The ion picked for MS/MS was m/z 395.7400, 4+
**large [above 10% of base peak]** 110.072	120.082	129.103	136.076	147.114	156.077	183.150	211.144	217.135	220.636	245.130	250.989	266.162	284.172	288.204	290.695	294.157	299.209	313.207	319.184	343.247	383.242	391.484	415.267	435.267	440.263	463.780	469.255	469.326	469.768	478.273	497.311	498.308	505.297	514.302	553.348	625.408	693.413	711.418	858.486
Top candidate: KTGKPLPFGTLGVHK (very strong, 99%)
Mods: none
Elemental formula: C74H122N20O18
Calculated mass: 1578.9246 Da
Intensity explained: 80%
Bonds covered: 10 of 14
From protein: DNA ligase 3 (LIG3, P49916)
Taxon: Homo sapiens
Neutral mass: 1578.931 Da
Peaks accounted for: Imm-H 110.072, Imm-F 120.082, y1-18 129.103, y1 147.114, internal PL-28 183.150, internal PL 211.144, internal PF-28 217.135, y4^2+ 220.636, internal PF 245.130, y2-18 266.162, y2 284.172, internal GVH 294.157, b6^2+ 313.207, y9^3+ 319.184, y3 383.242, p-17^4+ 391.484, b4 415.267, b8^2+ 435.267, y4 440.263, b9^2+ 463.780, y9^2+ 478.273, b10-18^2+ 505.297, b10^2+ 514.302, y5 553.348, b6 625.408, y7-18 693.413, y7 711.418, y8 858.486

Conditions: Organism: Homo sapiens. Fragmentation technique: HCD.